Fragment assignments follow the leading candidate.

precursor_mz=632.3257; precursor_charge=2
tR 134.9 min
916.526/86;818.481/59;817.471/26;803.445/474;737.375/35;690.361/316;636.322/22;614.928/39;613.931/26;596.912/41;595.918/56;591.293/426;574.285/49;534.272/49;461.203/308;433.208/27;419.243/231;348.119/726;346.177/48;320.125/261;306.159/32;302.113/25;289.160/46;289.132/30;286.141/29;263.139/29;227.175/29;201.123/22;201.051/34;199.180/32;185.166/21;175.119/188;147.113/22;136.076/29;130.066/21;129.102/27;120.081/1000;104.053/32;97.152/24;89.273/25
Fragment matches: y1 +R 175.119, y2 +M 306.159, y3 +L 419.243, y4 +D 534.272, y5 +G 591.293, y6 +V 690.361, y7 +L 803.445, y8 +I 916.526, b2 +(+27.99)-GD 201.051, b3 +F 348.119, b4 +I 461.203, b5 +L 574.285, y2-NH3 289.132, a3 320.125, a4 433.208, IL-CO internal 199.180, IL internal 227.175, GDL internal 286.141, M immonium 104.053, F immonium 120.081
Possible identities:
1. (+27.99)-GDFILVGDLMR (probable)
Chemical formula: C56H90N14O17S | Matched intensity: 87% | Protein match: DNA damage-binding protein 1 (Ddb1, Q3U1J4) | Species: Mus musculus

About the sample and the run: Sample organism: Mus musculus. Recorded for this sample: genotype: wild type. The protease used was trypsin. Dissociation method: HCD.